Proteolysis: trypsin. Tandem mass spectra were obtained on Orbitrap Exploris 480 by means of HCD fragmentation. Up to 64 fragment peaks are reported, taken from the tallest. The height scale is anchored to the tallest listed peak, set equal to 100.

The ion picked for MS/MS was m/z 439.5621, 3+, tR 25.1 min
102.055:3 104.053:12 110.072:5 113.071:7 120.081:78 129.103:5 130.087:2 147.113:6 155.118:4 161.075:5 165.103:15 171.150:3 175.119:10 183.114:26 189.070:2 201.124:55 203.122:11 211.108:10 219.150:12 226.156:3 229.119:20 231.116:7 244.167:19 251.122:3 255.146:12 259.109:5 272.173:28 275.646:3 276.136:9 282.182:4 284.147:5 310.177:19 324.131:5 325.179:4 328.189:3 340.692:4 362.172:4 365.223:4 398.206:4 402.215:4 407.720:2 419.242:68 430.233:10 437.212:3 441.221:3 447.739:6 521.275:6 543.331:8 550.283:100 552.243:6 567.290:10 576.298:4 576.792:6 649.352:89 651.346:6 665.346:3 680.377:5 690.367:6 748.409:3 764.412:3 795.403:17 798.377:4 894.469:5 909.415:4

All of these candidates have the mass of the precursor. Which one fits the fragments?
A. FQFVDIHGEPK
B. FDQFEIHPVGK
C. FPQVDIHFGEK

Option: A; peptide: FQFVDIHGEPK. How many b and y ions does each candidate match? 13 for A, 1 for B and 1 for C.

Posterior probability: 99%
Fragment annotation:
m/z 147.113: y1
m/z 244.167: y2
m/z 430.233: y4
m/z 567.290: y5
m/z 284.147: y5^2
m/z 680.377: y6
m/z 340.692: y6^2
m/z 795.403: y7
m/z 398.206: y7^2
m/z 894.469: y8
m/z 447.739: y8^2
m/z 521.275: y9^2
m/z 276.136: b2
m/z 129.103: y1-H2O
m/z 130.087: y1-NH3
m/z 226.156: y2-H2O
m/z 576.298: y10-H2O^2
m/z 576.792: y10-NH3^2
m/z 259.109: b2-NH3
m/z 324.131: internal HGE
m/z 362.172: internal FVD
m/z 102.055: Imm-E
m/z 110.072: Imm-H
m/z 120.081: Imm-F
Looks chimeric with: EVVMFPR (2+, m/z 439.24): y1 175.119, b2 229.119, y2 272.173, b3 328.189, y3 419.242, y4 550.283, y5 649.352